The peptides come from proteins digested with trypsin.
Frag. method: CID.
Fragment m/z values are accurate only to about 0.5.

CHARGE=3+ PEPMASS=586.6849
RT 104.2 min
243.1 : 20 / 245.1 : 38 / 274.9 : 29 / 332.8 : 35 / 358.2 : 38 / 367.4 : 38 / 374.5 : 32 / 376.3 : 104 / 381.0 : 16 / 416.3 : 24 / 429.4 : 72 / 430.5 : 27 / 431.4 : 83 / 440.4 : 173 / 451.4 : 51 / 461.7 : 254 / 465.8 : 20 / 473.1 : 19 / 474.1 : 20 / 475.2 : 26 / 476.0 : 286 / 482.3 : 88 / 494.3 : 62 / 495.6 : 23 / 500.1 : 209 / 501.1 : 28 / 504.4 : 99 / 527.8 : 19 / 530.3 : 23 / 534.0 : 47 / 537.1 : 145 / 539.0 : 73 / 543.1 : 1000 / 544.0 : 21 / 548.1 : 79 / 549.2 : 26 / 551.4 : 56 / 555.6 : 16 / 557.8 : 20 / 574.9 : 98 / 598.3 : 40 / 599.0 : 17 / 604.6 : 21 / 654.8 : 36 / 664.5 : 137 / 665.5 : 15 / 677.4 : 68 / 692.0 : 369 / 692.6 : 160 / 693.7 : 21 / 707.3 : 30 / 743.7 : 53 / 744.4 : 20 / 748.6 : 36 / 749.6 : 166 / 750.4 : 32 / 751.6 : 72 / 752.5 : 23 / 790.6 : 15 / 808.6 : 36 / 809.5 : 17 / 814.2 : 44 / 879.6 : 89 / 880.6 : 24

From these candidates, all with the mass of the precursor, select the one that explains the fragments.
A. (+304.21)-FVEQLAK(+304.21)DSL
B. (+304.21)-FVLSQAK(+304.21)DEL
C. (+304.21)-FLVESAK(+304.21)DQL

Final answer: B, (+304.21)-FVLSQAK(+304.21)DEL.

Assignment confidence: 0.99
Fragment matches:
692.0  b_7²⁺
476.0  b_6²⁺
440.4  y_5²⁺ or b_5²⁺
749.6  b_8²⁺
664.5  b_3
376.3  y_3
504.4  y_6²⁺
879.6  y_5 or b_5
431.4  b_5-H2O²⁺ or y_5-H2O²⁺
751.6  b_4
551.4  b_2
814.2  b_9²⁺
358.2  y_3-H2O
808.6  y_4
752.5  b_4 iso1
604.6  y_8²⁺
809.5  y_4 iso1
665.5  b_3 iso1